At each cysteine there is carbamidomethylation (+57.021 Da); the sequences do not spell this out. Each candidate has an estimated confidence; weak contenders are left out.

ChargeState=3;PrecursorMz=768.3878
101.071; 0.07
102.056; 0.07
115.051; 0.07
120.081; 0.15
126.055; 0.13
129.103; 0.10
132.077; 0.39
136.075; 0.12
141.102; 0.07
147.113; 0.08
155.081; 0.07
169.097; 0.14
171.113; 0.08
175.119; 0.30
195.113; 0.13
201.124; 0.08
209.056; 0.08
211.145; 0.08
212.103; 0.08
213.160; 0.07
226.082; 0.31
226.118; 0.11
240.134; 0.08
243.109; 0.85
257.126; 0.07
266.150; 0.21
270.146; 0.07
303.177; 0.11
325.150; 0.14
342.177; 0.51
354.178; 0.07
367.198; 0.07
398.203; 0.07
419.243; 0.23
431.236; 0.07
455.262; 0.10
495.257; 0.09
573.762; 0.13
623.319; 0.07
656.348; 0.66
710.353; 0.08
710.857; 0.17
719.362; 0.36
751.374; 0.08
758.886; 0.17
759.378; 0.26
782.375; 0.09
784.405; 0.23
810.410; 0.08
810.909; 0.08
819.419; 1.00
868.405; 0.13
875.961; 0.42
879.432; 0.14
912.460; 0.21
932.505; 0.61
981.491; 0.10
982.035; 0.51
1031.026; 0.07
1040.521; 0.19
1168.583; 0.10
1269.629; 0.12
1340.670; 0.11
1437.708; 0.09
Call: NQVIIPLVLS[Phospho]PDRDEDLMR (fairly high)
Mods: phosphorylation on S10
Theoretical neutral mass: 2302.1392 Da
Intensity explained: 48%
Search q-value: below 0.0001
Source protein: Mediator of RNA polymerase II transcription subunit 8 (MED8, Q96G25)
Protein positions: 73-91
Taxon: Homo sapiens
Order taken from the database: N1-Q2, P6-S10, P11-D16, L17-M18
Fragment assignments: 101.07 -> imm Q; 102.06 -> imm E; 175.12 -> y1; 211.15 -> internal IP; 213.16 -> internal VI; 226.08 -> b2-NH3; 243.11 -> b2; 325.15 -> b3-NH3; 342.18 -> b3; 419.24 -> y3; 455.26 -> b4; 573.76 -> y9++; 819.42 -> y14-H3PO4++; 868.41 -> y14++; 875.96 -> y15-H3PO4++; 932.51 -> y16-H3PO4++; 981.49 -> y16++; 982.04 -> y17-H3PO4++; 1031.03 -> y17++

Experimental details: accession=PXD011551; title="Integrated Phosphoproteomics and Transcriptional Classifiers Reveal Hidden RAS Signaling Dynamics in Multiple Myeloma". organism=Homo sapiens. Phosphoproteomics of human multiple myeloma cell lines to study RAS-related signaling. Here two lines, MM.1S and AMO-1, are profiled in three biological replicates each, label-free. Sample details: health: multiple myeloma; strain: MM.1S; extract: phosphopeptide enrichment (Fe3+-IMAC). The peptides result from digestion with trypsin. Spectra were recorded on Q Exactive Plus using HCD fragmentation.